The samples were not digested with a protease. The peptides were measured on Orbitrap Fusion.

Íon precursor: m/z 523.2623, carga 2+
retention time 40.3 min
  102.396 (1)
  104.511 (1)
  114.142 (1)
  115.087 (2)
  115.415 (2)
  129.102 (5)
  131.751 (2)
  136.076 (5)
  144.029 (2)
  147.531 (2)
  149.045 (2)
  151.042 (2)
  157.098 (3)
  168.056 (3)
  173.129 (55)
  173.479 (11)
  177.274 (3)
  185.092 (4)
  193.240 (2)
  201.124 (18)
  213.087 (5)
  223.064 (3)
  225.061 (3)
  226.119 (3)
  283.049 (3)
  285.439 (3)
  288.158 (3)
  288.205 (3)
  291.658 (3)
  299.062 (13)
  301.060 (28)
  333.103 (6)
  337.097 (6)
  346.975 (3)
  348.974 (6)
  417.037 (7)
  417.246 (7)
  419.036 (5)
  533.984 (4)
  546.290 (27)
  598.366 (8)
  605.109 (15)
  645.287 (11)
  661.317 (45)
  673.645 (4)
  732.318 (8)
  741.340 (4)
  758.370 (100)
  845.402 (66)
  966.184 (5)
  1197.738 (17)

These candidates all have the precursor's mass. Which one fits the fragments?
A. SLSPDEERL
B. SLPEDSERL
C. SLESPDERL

A
Matched fragment ions of the b and y series: 8 for A, 4 for B and 4 for C.

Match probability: 99%
Ion assignments:
mz,ion
157.098,internal SP-CO
173.129,a2
185.092,internal SP
201.124,b2
213.087,internal PD
288.158,b3
288.205,y2
417.246,y3
546.290,y4
661.317,y5
741.340,y6-NH3
758.370,y6
845.402,y7